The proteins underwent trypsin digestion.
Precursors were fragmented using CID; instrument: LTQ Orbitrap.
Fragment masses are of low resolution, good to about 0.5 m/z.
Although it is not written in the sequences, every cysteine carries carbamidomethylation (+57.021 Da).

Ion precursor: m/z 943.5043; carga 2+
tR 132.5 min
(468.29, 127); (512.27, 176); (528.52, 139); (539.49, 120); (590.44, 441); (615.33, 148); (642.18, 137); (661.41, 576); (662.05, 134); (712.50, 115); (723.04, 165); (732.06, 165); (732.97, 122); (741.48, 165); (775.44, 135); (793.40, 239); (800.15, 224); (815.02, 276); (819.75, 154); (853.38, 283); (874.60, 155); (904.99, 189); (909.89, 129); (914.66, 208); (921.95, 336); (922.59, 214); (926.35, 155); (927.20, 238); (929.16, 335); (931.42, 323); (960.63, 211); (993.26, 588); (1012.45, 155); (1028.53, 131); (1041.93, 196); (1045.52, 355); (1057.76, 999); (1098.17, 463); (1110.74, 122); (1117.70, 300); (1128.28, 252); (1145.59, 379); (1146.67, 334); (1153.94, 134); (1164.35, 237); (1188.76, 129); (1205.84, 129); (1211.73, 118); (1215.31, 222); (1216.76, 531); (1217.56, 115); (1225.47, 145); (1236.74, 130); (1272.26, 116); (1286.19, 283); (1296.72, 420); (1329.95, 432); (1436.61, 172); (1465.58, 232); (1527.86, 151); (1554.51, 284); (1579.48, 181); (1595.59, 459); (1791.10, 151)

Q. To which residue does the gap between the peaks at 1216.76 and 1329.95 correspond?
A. Peak-to-peak difference 113.19; matches leucine or isoleucine (L/I), residue mass 113.08.

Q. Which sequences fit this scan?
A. ETGAVVLANADLAAWLGSK (high, 99%)

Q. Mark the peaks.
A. b6-18 at 539.49 | y5 at 590.44 | y6 at 661.41 | b8 at 741.48 | y16^2 at 800.15 | b10 at 926.35 | y9 at 960.63 | y11 at 1145.59 | y11+i at 1146.67 | y12 at 1216.76 | y12+i at 1217.56 | b14 at 1296.72 | y13 at 1329.95 | y15 at 1527.86

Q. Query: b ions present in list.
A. b8, b10 and b14.

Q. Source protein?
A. UPF0173 metal-dependent hydrolase Rleg2_1519 (Rleg2_1519, B5ZMI8, Rhizobium leguminosarum), residues 66 to 84.

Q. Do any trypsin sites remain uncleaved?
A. Zero missed sites.

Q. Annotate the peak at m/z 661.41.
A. The m/z 661.41 peak is y6, meaning the last 6 residues (AWLGSK), charge 1+.